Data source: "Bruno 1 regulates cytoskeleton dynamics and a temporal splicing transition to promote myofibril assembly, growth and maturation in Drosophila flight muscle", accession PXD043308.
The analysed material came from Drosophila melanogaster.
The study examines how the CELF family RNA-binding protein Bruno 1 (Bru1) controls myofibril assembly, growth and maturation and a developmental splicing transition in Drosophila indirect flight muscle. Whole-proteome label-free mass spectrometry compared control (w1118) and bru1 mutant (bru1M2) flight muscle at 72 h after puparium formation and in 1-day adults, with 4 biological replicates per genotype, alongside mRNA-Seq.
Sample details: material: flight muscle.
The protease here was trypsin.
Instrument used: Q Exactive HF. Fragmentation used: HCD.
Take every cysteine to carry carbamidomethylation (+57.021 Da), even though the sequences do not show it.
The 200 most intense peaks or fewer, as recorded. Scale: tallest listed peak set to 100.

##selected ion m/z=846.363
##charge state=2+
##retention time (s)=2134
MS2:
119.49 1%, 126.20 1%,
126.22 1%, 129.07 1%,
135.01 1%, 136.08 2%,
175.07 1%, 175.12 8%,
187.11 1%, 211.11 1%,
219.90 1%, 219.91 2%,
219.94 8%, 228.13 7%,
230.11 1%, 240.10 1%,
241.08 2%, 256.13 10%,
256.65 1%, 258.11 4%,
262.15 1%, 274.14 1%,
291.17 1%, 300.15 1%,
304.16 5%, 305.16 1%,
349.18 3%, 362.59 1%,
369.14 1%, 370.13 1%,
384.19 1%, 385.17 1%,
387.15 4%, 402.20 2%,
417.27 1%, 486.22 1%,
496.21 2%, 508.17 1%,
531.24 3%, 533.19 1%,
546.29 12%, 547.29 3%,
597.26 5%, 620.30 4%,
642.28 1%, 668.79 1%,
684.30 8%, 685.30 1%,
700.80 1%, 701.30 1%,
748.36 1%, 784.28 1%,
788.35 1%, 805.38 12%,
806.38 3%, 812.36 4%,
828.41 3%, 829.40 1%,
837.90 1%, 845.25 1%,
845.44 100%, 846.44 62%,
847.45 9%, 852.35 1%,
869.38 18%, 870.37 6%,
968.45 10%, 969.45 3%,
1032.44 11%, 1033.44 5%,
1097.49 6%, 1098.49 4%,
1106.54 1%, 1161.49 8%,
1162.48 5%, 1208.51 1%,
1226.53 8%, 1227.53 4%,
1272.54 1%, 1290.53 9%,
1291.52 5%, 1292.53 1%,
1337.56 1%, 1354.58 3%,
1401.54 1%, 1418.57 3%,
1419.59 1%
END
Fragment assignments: imm Y 136.08, b2 175.07, y1 175.12, int SV 187.11, int VQ 228.13, int QE-CO 230.11, int QE-H2O 240.10, b3-H2O 256.13, int QE 258.11, y2 262.15, b3 274.14, y3 349.18, int QEE-H2O 369.14, b4-H2O 384.19, b4-NH3 385.17, int QEE 387.15, b4 402.20, int VQEE 486.22, y4 496.21, b5 531.24, y5 597.26, y6-CH4SO 620.30, b6-H2O 642.28, y6 684.30, y6 M+1 685.30, y12-H2O++ 700.80, y12-H2O++ M+1 701.30, y7-CH4SO 748.36, y8-CH4SO 805.38, y8-CH4SO M+1 806.38, y7 812.36, y8-NH3 852.35, y8 869.38, y9-CH4SO 968.45, y9-CH4SO M+1 969.45, y9 1032.44, y9 M+1 1033.44, y10-CH4SO 1097.49, y10-CH4SO M+1 1098.49, y10 1161.49, y10 M+1 1162.48, y11-CH4SO 1226.53, y11-CH4SO M+1 1227.53, y11 1290.53, y11 M+1 1291.52, y11 M+2 1292.53, y12-CH4SO 1354.58, y12-NH3 1401.54, y12 1418.57
Shortlist: {"SSVQEEYGQSTM[+15.9949]SSR": 0.99}
Calculated mass: 1690.7104 Da; Share of listed intensity explained: 46%; Backbone bonds with an ion: 13 of 14; Species: Drosophila melanogaster; Stretches of unproven order: none